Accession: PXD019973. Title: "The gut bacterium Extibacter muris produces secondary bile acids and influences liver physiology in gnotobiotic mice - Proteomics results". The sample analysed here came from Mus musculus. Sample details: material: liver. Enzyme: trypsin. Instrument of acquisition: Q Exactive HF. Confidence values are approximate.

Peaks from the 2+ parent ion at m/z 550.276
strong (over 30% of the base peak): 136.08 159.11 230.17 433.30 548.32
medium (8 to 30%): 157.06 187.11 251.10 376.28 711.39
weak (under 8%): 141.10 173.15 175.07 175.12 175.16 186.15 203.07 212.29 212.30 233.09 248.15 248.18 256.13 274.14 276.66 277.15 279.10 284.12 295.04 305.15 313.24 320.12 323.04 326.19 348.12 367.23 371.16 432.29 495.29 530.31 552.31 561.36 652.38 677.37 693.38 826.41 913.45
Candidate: SVSDYDGK[TMT6plex]
Certainty: 99%
Elemental formula: C44[13C]4H75N10[15N]O18 | Matched intensity: 87% | Bonds covered: 6 of 7 | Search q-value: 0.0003 | Taxon: Mus musculus | Measured neutral mass: 1098.537 Da
Peak assignments:
159.11: a2
433.30: y2
136.08: imm(Y)
548.32: y3
230.17: intact tag
187.11: b2
376.28: y1
711.39: y4
251.10: int DY-CO
203.07: int SD
913.45: y6
175.07: int SD-CO
279.10: int DY
826.41: y5
530.31: y3-H2O
274.14: b3
256.13: b3-H2O
371.16: b4-H2O
693.38: y4-H2O